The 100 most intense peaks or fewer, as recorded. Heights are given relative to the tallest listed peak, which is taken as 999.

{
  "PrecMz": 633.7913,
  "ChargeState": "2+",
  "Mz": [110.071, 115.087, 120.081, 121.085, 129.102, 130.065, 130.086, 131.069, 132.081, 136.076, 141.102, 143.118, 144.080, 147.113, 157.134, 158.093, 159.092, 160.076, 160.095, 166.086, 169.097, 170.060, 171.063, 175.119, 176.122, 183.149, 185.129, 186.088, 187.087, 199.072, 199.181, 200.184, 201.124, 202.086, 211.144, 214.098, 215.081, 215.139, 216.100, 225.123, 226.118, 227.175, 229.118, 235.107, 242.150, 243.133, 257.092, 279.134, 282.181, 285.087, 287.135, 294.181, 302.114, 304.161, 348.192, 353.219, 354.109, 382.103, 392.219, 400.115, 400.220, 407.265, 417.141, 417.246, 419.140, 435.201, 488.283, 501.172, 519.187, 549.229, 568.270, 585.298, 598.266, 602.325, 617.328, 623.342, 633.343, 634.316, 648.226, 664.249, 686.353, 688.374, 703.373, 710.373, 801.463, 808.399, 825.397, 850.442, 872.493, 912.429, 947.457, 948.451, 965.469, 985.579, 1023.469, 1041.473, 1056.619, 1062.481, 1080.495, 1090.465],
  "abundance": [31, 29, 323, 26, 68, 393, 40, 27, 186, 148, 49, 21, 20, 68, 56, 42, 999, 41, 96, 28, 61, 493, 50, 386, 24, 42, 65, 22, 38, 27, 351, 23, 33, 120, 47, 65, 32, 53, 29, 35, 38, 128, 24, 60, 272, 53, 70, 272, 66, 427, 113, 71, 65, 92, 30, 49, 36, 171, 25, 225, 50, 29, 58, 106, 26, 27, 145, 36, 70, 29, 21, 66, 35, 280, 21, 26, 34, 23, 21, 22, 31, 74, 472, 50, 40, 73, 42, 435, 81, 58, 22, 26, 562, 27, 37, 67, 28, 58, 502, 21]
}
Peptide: WDDFTNALER [99%]
PTMs: none | Chemical formula: C56H79N15O19 | Monoisotopic mass: 1265.5677 Da | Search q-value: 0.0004 | Measured neutral mass: 1265.568 Da | Residues whose order the peaks leave open: none
Assigned peaks: 120.081 immonium F, 121.085 immonium F isotope, 157.134 int(AL-CO), 158.093 y1-NH3, 159.092 immonium W, 160.095 immonium W isotope, 175.119 y1, 176.122 y1 isotope, 185.129 int(AL), 186.088 int(NA), 215.139 int(LE-CO), 216.100 int(TN), 225.123 int(LE-H2O), 243.133 int(LE), 287.135 y2-NH3, 302.114 b2, 304.161 y2, 400.220 y3-NH3, 417.141 b3, 417.246 y3, 488.283 y4, 585.298 y5-NH3, 602.325 y5, 686.353 y6-NH3, 703.373 y6, 850.442 y7, 947.457 y8-H2O, 948.451 y8-NH3, 965.469 y8, 1062.481 y9-H2O, 1080.495 y9

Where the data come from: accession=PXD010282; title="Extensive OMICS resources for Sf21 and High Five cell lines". The study's record names Spodoptera frugiperda and Trichoplusia ni. Proteolysis: trypsin. Fragments with a clear isotope pattern were recalculated as singly charged ions.